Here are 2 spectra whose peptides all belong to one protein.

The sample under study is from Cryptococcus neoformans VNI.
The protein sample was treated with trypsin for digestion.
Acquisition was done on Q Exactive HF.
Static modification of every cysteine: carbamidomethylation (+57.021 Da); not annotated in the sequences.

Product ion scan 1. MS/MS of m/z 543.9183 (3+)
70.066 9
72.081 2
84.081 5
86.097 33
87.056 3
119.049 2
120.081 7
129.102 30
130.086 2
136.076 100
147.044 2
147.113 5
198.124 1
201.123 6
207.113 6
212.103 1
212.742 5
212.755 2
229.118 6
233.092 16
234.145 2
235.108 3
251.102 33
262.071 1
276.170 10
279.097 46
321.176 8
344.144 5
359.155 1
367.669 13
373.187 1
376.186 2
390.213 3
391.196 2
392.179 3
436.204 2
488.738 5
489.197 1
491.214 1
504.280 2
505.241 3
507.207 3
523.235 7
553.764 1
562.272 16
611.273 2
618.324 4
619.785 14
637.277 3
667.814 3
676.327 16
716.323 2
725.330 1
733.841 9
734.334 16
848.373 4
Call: YDLDFKNPNSDSSK, probability 99%
Peak labels: 70.066 -> P immonium; 84.081 -> K-NH3 immonium; 86.097 -> L/I immonium; 87.056 -> N immonium; 120.081 -> F immonium; 129.102 -> y1-H2O; 130.086 -> y1-NH3; 136.076 -> Y immonium; 147.113 -> y1; 201.123 -> DL-CO internal; 212.103 -> NP internal; 229.118 -> DL internal; 234.145 -> y2; 251.102 -> a2; 276.170 -> FK internal; 279.097 -> b2; 321.176 -> y3; 344.144 -> DLD internal; 359.155 -> y7-NH3 2+; 367.669 -> y7 2+; 376.186 -> LDF internal; 390.213 -> FKN internal; 391.196 -> DFK internal; 392.179 -> b3; 436.204 -> y4; 488.738 -> y9 2+; 489.197 -> b4-H2O; 491.214 -> DLDF internal; 504.280 -> LDFK internal; 505.241 -> DFKN internal; 507.207 -> b4; 523.235 -> y5; 553.764 -> y10-NH3 2+; 562.272 -> y10 2+; 611.273 -> y11-NH3 2+; 619.785 -> y11 2+; 637.277 -> y6; 667.814 -> y12-NH3 2+; 676.327 -> y12 2+; 716.323 -> y7-H2O; 725.330 -> y13-NH3 2+; 733.841 -> y13 2+; 734.334 -> y7; 848.373 -> y8

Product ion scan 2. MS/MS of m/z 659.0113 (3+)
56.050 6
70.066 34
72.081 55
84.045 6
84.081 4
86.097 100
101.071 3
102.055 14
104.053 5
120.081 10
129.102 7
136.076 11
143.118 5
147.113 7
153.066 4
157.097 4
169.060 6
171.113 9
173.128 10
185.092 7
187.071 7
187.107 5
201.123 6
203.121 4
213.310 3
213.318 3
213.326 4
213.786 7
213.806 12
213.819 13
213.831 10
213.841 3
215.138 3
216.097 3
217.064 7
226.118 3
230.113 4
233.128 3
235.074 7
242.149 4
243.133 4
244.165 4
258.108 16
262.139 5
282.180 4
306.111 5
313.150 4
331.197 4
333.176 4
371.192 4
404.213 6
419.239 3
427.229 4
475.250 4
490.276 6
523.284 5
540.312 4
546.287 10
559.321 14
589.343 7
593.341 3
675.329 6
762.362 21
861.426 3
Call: LGANAILGVSM[Oxidation]AVSEAAAADK, probability 99%
Peak labels: 72.081 -> V immonium; 84.045 -> E-H2O immonium; 84.081 -> K-NH3 immonium; 86.097 -> L/I immonium; 102.055 -> E immonium; 104.053 -> M immonium; 129.102 -> y1-H2O; 143.118 -> a2; 147.113 -> y1; 157.097 -> GV internal; 171.113 -> b2; 187.071 -> AD internal; 187.107 -> VS internal; 217.064 -> SM[Oxidation]-H2O internal; 235.074 -> SM[Oxidation] internal; 242.149 -> b3; 258.108 -> AAD internal; 262.139 -> y2; 306.111 -> SM[Oxidation]A internal; 333.176 -> y3; 404.213 -> y4; 427.229 -> b5; 475.250 -> y5; 523.284 -> b6-NH3; 540.312 -> b6; 546.287 -> y6; 675.329 -> y7; 762.362 -> y8; 861.426 -> y9

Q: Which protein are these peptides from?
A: phosphopyruvate hydratase (CNAG_03072, J9VGV0).

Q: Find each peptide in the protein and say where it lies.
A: LGANAILGVSMAVSEAAAADK (106-126), YDLDFKNPNSDSSK (258-271).

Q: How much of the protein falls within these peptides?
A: 8% (35 of 444 residues).